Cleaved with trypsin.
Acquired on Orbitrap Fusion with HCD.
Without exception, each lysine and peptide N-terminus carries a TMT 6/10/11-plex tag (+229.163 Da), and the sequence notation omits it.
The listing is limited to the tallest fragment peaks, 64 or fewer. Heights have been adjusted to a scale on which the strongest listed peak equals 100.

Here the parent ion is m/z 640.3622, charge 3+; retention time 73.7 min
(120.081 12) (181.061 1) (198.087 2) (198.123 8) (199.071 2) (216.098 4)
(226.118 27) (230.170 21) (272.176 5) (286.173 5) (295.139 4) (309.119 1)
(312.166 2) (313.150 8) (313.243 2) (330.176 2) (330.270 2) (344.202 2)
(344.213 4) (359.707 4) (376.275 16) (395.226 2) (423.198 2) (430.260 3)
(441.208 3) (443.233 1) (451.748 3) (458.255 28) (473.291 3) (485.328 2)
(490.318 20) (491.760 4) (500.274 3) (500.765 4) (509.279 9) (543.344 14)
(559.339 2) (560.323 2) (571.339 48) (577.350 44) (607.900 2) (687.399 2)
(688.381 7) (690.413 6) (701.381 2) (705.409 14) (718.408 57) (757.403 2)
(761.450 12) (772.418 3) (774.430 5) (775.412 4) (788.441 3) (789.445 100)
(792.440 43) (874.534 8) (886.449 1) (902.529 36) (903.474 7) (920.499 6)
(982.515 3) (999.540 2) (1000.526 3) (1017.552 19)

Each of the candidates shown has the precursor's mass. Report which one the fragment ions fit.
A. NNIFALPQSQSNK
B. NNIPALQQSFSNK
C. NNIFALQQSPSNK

Candidate A: NNIFALPQSQSNK.

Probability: 99%
Assignments: 789.45 b5; 718.41 b4; 571.34 b3; 577.35 y3; 792.44 y5; 902.53 b6; 458.26 b2; 226.12 int. PQ; 230.17 cleaved tag; 490.32 y2; 1017.55 y7; 376.28 y1; 705.41 y4; 543.34 a3; 761.45 a5; 120.08 F immonium; 509.28 y7++; 874.53 a6; 313.15 int. PQS; 198.12 int. PQ-CO; 903.47 y6-NH3; 688.38 y4-NH3; 920.50 y6; 690.41 a4; 774.43 y5-H2O; 216.10 int. QS; 500.77 y7-NH3++; 344.21 b1; 775.41 y5-NH3; 295.14 int. PQS-H2O; 500.27 y7-H2O++; 451.75 y6-H2O++; 1000.53 y7-NH3; 441.21 int. PQSQ; 772.42 b5-NH3; 473.29 y2-NH3; 430.26 a2; 788.44 y12++; 687.40 y4-H2O; 999.54 y7-H2O; 559.34 y3-H2O; 560.32 y3-NH3; 198.09 int. QS-H2O; 344.20 y4-H2O++; 701.38 b4-NH3